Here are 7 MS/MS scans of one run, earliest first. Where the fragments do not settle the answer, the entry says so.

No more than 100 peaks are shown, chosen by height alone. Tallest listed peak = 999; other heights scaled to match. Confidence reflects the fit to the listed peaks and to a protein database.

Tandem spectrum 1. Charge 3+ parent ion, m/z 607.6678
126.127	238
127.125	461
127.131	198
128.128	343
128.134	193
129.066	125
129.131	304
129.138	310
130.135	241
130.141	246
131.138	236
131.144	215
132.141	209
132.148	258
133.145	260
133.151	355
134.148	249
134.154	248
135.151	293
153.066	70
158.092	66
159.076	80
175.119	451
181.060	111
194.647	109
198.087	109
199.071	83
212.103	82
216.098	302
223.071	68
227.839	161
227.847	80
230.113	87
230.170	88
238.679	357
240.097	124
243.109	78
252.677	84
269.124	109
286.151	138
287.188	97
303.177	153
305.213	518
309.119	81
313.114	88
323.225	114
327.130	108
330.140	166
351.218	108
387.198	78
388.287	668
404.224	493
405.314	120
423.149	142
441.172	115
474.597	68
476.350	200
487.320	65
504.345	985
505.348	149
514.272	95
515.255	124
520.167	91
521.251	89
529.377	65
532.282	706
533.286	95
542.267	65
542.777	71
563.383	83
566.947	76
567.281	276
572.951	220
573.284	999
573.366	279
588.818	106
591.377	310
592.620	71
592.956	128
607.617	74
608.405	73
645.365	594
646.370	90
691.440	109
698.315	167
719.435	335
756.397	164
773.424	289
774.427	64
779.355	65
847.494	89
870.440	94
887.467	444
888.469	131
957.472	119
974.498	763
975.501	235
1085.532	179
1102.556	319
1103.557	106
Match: (+304.21)-KASQQSNQIQTQR, probability 65%; alternatively K(+304.21)ASQQSNQIQTQR, probability 30%
Identified fragments under the best match:
- 126.127: reporter
- 127.125: reporter
- 127.131: reporter
- 128.128: reporter
- 128.134: reporter
- 129.131: reporter
- 129.138: reporter
- 130.135: reporter
- 130.141: reporter
- 131.138: reporter
- 131.144: reporter
- 132.141: reporter
- 132.148: reporter
- 133.145: reporter
- 133.151: reporter
- 134.148: reporter
- 134.154: reporter
- 135.151: reporter
- 158.092: y1-NH3
- 159.076: internal AS
- 175.119: y1
- 198.087: internal SQ-H2O
- 212.103: internal QT-H2O
- 216.098: internal SQ
- 230.113: internal QT
- 243.109: internal NQ
- 252.677: b2++
- 286.151: y2-NH3
- 287.188: b3-H2O++
- 303.177: y2
- 305.213: tag ion
- 330.140: internal QSN
- 351.218: b4-H2O++
- 387.198: y3-NH3
- 404.224: y3
- 405.314: a1
- 476.350: a2
- 487.320: b2-NH3
- 504.345: b2
- 505.348: b2 M+1
- 514.272: y4-H2O
- 515.255: y4-NH3
- 532.282: y4
- 533.286: y4 M+1
- 542.777: y9-H2O++
- 563.383: a3
- 573.366: b3-H2O
- 588.818: b8++
- 591.377: b3
- 645.365: y5
- 646.370: y5 M+1
- 691.440: a4
- 719.435: b4
- 756.397: y6-NH3
- 773.424: y6
- 774.427: y6 M+1
- 847.494: b5
- 870.440: y7-NH3
- 887.467: y7
- 888.469: y7 M+1
- 957.472: y8-NH3
- 974.498: y8
- 975.501: y8 M+1
- 1085.532: y9-NH3
- 1102.556: y9
- 1103.557: y9 M+1

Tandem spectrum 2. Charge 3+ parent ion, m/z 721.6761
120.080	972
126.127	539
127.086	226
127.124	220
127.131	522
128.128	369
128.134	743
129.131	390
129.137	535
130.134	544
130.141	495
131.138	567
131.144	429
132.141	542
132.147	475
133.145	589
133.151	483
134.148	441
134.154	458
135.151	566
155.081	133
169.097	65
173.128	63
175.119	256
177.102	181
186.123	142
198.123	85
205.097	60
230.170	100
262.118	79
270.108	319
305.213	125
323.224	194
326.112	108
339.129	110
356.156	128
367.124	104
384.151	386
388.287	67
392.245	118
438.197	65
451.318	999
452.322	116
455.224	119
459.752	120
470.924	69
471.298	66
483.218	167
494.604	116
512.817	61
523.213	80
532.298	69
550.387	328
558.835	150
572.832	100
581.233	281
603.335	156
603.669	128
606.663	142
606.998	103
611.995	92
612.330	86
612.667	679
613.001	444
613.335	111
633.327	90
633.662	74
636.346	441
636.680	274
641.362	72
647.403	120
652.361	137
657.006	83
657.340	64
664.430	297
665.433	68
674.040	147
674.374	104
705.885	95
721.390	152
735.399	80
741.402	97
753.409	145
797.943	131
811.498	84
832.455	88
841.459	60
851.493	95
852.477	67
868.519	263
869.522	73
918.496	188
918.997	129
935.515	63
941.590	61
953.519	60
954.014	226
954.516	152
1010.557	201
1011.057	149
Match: (+304.21)-SPYTVTVGQAC(+57.02)NPSAC(+47.98)R, probability 40%
Identified fragments:
- 126.127: reporter
- 127.124: reporter
- 127.131: reporter
- 128.128: reporter
- 128.134: reporter
- 129.131: reporter
- 129.137: reporter
- 130.134: reporter
- 130.141: reporter
- 131.138: reporter
- 131.144: reporter
- 132.141: reporter
- 132.147: reporter
- 133.145: reporter
- 133.151: reporter
- 134.148: reporter
- 134.154: reporter
- 135.151: reporter
- 175.119: y1
- 305.213: tag ion
- 326.112: y2
- 392.245: b1
- 581.233: y5
- 652.361: b3
- 735.399: b4-H2O
- 753.409: b4
- 852.477: b5
- 935.515: b6-H2O
- 953.519: b6

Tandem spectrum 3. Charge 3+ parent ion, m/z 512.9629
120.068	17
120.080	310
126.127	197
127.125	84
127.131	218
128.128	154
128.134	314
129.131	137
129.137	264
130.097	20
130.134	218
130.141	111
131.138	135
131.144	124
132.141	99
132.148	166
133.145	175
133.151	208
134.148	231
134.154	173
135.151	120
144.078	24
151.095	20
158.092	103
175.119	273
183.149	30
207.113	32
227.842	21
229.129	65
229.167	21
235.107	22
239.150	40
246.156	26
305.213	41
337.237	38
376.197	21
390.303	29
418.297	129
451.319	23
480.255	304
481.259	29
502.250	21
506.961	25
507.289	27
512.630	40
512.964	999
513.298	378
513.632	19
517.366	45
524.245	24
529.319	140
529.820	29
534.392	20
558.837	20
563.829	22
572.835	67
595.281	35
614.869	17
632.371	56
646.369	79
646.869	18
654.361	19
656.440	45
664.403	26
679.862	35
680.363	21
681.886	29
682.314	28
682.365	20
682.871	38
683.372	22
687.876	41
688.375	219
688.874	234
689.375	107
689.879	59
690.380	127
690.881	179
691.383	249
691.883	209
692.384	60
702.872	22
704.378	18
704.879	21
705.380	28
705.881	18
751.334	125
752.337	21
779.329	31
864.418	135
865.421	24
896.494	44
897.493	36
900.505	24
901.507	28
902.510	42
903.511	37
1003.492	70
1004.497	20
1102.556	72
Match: (+304.21)-LVRLS(-18.01)SDSFAR, probability 85%
Identified fragments:
- 120.080: imm. F
- 126.127: reporter
- 127.125: reporter
- 127.131: reporter
- 128.128: reporter
- 128.134: reporter
- 129.131: reporter
- 129.137: reporter
- 130.134: reporter
- 130.141: reporter
- 131.138: reporter
- 131.144: reporter
- 132.141: reporter
- 132.148: reporter
- 133.145: reporter
- 133.151: reporter
- 134.148: reporter
- 134.154: reporter
- 135.151: reporter
- 158.092: y1-NH3
- 175.119: y1
- 207.113: internal SF-CO
- 229.129: y2-NH3
- 235.107: internal SF
- 246.156: y2
- 305.213: tag ion
- 337.237: b3++
- 376.197: y3-NH3
- 390.303: a1
- 418.297: b1
- 480.255: y4
- 481.259: y4 M+1
- 502.250: y9-NH3++
- 506.961: p-H2O+++
- 507.289: p-NH3+++
- 512.964: p+++
- 513.298: p+++ M+1
- 513.632: p+++ M+2
- 517.366: b2
- 529.319: b7++
- 529.820: b7++ M+1
- 563.829: b8-H2O++
- 572.835: b8++
- 595.281: y5
- 646.369: b9++
- 646.869: b9++ M+1
- 656.440: b3-NH3
- 681.886: b10++
- 682.314: y6
- 751.334: y7
- 752.337: y7 M+1
- 864.418: y8
- 865.421: y8 M+1
- 1003.492: y9-NH3
- 1004.497: y9-NH3 M+1
- 1102.556: y10-NH3

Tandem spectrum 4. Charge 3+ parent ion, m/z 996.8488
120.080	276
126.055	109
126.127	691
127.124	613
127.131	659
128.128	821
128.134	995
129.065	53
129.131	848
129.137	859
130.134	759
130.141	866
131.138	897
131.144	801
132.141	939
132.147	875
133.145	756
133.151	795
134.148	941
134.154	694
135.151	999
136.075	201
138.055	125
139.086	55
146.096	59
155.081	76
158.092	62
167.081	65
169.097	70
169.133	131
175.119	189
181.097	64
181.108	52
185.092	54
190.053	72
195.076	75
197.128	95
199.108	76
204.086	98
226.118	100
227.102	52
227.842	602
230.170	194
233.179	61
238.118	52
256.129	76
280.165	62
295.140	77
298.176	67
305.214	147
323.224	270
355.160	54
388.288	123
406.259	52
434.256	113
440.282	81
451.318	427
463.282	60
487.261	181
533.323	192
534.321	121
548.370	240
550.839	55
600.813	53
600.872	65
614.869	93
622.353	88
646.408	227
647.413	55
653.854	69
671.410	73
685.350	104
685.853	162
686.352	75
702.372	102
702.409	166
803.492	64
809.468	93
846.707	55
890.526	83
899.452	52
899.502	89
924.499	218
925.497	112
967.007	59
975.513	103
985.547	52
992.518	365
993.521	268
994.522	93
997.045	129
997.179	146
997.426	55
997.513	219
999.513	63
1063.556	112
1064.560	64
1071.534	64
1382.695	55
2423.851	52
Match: (+304.21)-EVIYDM(+15.99)LNALAAYHAPEEADK(+304.21) at M+1, probability 99%
Identified fragments:
- 126.127: reporter
- 127.124: reporter
- 127.131: reporter
- 128.128: reporter
- 128.134: reporter
- 129.131: reporter
- 129.137: reporter
- 130.134: reporter
- 130.141: reporter
- 131.138: reporter
- 131.144: reporter
- 132.141: reporter
- 132.147: reporter
- 133.145: reporter
- 133.151: reporter
- 134.148: reporter
- 134.154: reporter
- 135.151: reporter
- 136.075: imm. Y
- 305.214: tag ion
- 406.259: a1
- 434.256: b1
- 451.318: y1
- 533.323: b2
- 600.813: y8++
- 646.408: b3
- 647.413: b3 M+1
- 809.468: b4
- 924.499: b5
- 925.497: b5 M+1
- 992.518: y6
- 993.521: y6 M+1
- 994.522: y6 M+2
- 1063.556: y7
- 1064.560: y7 M+1
- 1071.534: b6

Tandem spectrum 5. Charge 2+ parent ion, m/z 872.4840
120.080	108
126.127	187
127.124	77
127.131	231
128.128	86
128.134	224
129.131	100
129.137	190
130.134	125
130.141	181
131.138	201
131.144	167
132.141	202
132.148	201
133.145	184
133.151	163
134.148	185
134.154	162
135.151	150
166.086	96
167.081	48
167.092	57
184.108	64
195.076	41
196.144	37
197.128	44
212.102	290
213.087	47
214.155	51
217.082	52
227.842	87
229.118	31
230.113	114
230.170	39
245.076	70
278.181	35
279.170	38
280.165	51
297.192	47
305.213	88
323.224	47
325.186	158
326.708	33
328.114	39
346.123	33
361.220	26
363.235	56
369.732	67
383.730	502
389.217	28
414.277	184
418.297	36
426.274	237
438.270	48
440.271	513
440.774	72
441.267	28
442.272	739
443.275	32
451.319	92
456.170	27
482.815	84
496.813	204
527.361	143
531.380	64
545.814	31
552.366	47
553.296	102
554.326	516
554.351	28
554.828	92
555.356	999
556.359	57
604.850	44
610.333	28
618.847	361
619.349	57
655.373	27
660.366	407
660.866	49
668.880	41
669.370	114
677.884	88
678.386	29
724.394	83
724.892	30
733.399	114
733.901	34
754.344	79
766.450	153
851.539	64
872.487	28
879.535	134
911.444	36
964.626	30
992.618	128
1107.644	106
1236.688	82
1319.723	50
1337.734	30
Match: (+304.21)-HLPNLLDETQIF, probability 99%
Identified fragments:
- 120.080: imm. F
- 126.127: reporter
- 127.124: reporter
- 127.131: reporter
- 128.128: reporter
- 128.134: reporter
- 129.131: reporter
- 129.137: reporter
- 130.134: reporter
- 130.141: reporter
- 131.138: reporter
- 131.144: reporter
- 132.141: reporter
- 132.148: reporter
- 133.145: reporter
- 133.151: reporter
- 134.148: reporter
- 134.154: reporter
- 135.151: reporter
- 166.086: y1
- 184.108: internal PN-CO
- 212.102: internal PN
- 217.082: internal DE-CO
- 229.118: internal LD
- 230.113: internal TQ
- 245.076: internal DE
- 279.170: y2
- 305.213: tag ion
- 325.186: internal LPN
- 328.114: internal DET-H2O
- 346.123: internal DET
- 389.217: y3-H2O
- 414.277: a1
- 438.270: internal LPNL
- 442.272: b1
- 443.275: b1 M+1
- 496.813: b6++
- 527.361: a2
- 545.814: b7-NH3++
- 553.296: internal PNLLD
- 554.326: b7++
- 554.828: b7++ M+1
- 555.356: b2
- 556.359: b2 M+1
- 610.333: b8-NH3++
- 618.847: b8++
- 619.349: b8++ M+1
- 660.366: b9-H2O++
- 660.866: b9-H2O++ M+1
- 669.370: b9++
- 724.394: b10-H2O++
- 724.892: b10-H2O++ M+1
- 733.399: b10++
- 733.901: b10++ M+1
- 766.450: b4
- 851.539: a5
- 872.487: p++
- 879.535: b5
- 964.626: a6
- 992.618: b6
- 1107.644: b7
- 1236.688: b8
- 1319.723: b9-H2O
- 1337.734: b9

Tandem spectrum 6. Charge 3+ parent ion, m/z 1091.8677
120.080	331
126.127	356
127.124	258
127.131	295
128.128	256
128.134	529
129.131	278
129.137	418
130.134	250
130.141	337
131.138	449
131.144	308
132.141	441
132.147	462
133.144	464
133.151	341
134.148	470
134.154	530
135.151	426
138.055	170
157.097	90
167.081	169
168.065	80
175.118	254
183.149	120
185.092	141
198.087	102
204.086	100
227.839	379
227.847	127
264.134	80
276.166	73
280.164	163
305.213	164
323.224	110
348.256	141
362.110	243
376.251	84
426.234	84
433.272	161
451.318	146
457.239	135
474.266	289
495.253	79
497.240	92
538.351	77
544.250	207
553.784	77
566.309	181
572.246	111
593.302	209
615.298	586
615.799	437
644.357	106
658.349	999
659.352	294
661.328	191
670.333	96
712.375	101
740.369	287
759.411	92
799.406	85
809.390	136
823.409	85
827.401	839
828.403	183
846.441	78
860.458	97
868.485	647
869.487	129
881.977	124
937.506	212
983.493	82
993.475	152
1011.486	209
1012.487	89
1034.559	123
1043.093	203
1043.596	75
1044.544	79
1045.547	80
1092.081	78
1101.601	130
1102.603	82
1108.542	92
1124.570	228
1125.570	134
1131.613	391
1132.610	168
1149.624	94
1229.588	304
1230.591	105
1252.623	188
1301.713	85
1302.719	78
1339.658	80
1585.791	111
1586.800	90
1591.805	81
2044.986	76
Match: (+304.21)-QC(+57.02)FSPSLQSFVSSNGLPPS(+79.97)PIPSPTTR at M+1, probability 99%
Identified fragments:
- 120.080: imm. F
- 126.127: reporter
- 127.124: reporter
- 127.131: reporter
- 128.128: reporter
- 128.134: reporter
- 129.131: reporter
- 129.137: reporter
- 130.134: reporter
- 130.141: reporter
- 131.138: reporter
- 131.144: reporter
- 132.141: reporter
- 132.147: reporter
- 133.144: reporter
- 133.151: reporter
- 134.148: reporter
- 134.154: reporter
- 135.151: reporter
- 157.097: internal SP-CO
- 167.081: internal SP-H2O
- 175.118: y1
- 185.092: internal SP
- 276.166: y2
- 305.213: tag ion
- 362.110: internal PPS(+79.97)
- 426.234: y8-NH3++
- 433.272: b1
- 457.239: y4-NH3
- 474.266: y4
- 566.309: y11-H3PO4++
- 572.246: internal PPS(+79.97)PI
- 593.302: b2
- 615.298: y11++
- 615.799: y11++ M+1
- 658.349: y6
- 659.352: y6 M+1
- 712.375: a3
- 740.369: b3
- 799.406: a4
- 809.390: b4-H2O
- 827.401: b4
- 828.403: b4 M+1
- 868.485: y8
- 869.487: y8 M+1
- 937.506: y9-H3PO4
- 983.493: a6
- 993.475: b6-H2O
- 1011.486: b6
- 1012.487: b6 M+1
- 1034.559: y10-H3PO4
- 1124.570: b7
- 1125.570: b7 M+1
- 1131.613: y11-H3PO4
- 1132.610: y11-H3PO4 M+1
- 1229.588: y11
- 1230.591: y11 M+1
- 1252.623: b8
- 1301.713: y13-H3PO4
- 1302.719: y13-H3PO4 M+1
- 1339.658: b9
- 1585.791: b11
- 1586.800: b11 M+1

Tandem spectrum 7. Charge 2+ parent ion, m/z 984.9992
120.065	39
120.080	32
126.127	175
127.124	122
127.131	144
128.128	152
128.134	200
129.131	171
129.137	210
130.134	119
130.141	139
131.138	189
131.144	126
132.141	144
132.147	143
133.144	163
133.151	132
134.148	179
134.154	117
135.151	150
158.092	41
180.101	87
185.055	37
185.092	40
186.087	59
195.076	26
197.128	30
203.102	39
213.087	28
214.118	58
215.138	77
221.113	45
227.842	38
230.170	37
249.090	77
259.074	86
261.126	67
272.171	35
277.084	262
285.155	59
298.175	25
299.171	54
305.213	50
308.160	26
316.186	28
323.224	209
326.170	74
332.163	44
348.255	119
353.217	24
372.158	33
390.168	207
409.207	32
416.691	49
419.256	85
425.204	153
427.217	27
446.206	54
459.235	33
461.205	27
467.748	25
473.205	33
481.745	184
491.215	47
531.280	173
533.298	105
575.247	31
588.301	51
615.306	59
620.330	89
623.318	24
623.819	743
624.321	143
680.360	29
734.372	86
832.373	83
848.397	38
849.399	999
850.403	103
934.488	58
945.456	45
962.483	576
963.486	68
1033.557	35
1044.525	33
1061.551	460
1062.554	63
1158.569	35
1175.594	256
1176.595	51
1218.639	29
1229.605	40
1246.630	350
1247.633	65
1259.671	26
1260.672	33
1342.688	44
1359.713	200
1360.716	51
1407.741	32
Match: (+304.21)-NNSNDIVNAIM(+15.99)ELTV at M+2, probability 90%
Identified fragments:
- 126.127: reporter
- 127.124: reporter
- 127.131: reporter
- 128.128: reporter
- 128.134: reporter
- 129.131: reporter
- 129.137: reporter
- 130.134: reporter
- 130.141: reporter
- 131.138: reporter
- 131.144: reporter
- 132.141: reporter
- 132.147: reporter
- 133.144: reporter
- 133.151: reporter
- 134.148: reporter
- 134.154: reporter
- 135.151: reporter
- 158.092: internal NA-CO
- 186.087: internal NA
- 197.128: internal LT-H2O
- 214.118: internal VN
- 215.138: internal LT
- 249.090: internal M(+15.99)E-CO
- 259.074: internal M(+15.99)E-H2O
- 261.126: internal IM(+15.99)
- 277.084: internal M(+15.99)E
- 285.155: internal VNA
- 299.171: internal NAI
- 305.213: tag ion
- 332.163: internal AIM(+15.99)
- 372.158: internal IM(+15.99)E-H2O
- 390.168: internal IM(+15.99)E
- 419.256: b1
- 446.206: internal NAIM(+15.99)
- 461.205: internal AIM(+15.99)E
- 491.215: internal M(+15.99)ELT
- 533.298: b2
- 620.330: b3
- 734.372: b4
- 832.373: b5-NH3
- 849.399: b5
- 850.403: b5 M+1
- 934.488: a6
- 945.456: b6-NH3
- 962.483: b6
- 963.486: b6 M+1
- 1033.557: a7
- 1044.525: b7-NH3
- 1061.551: b7
- 1062.554: b7 M+1
- 1158.569: b8-NH3
- 1175.594: b8
- 1176.595: b8 M+1
- 1218.639: a9
- 1229.605: b9-NH3
- 1246.630: b9
- 1247.633: b9 M+1
- 1342.688: b10-NH3
- 1359.713: b10
- 1360.716: b10 M+1

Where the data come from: Species of origin: Homo sapiens. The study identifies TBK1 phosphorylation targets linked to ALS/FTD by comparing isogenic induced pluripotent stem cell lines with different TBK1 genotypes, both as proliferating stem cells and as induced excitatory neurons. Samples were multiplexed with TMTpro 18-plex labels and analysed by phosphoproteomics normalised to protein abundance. Experimental condition: method: TMTpro 18-plex, Orbitrap HCD MS2. The proteins underwent trypsin digestion. Spectra were acquired by HCD fragmentation.